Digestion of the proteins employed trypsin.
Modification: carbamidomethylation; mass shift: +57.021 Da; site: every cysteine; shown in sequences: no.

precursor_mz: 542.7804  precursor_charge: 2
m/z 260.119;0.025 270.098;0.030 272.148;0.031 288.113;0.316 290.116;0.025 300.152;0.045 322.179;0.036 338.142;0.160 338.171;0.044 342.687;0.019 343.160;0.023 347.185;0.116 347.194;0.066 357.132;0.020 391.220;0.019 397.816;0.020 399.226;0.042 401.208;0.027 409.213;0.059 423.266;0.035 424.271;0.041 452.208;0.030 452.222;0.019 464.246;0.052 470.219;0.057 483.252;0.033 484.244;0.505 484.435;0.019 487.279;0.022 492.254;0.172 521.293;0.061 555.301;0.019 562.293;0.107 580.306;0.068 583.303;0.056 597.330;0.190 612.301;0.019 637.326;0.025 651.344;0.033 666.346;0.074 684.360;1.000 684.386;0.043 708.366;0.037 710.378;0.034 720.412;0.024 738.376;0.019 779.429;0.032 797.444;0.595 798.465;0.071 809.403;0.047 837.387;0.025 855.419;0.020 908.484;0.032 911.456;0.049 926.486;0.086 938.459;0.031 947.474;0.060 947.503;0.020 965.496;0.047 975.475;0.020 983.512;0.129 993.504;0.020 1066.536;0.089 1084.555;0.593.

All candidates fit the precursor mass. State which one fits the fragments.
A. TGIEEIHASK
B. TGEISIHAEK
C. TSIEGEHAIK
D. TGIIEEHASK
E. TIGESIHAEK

TGEISIHAEK, candidate B.

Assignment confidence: very strong
Annotation: 684.360 = y6, 797.444 = y7, 1084.555 = precursor, 484.244 = y4, 288.113 = b3, 597.330 = y5, 492.254 = y9^2, 338.142 = int. HAE, 983.512 = y9, 926.486 = y8, 666.346 = y6-H2O, 580.306 = y5-NH3, 347.194 = y3, 409.213 = int. SIHA, 470.219 = b5-H2O, 583.303 = b6-H2O, 809.403 = b8, 965.496 = y9-H2O, 300.152 = int. GEI, 399.226 = y7^2, 710.378 = a7, 483.252 = y9-H2O^2, 908.484 = y8-H2O, 779.429 = y7-H2O, 938.459 = b9, 401.208 = b4, 260.119 = a3, 342.687 = y6^2, 738.376 = b7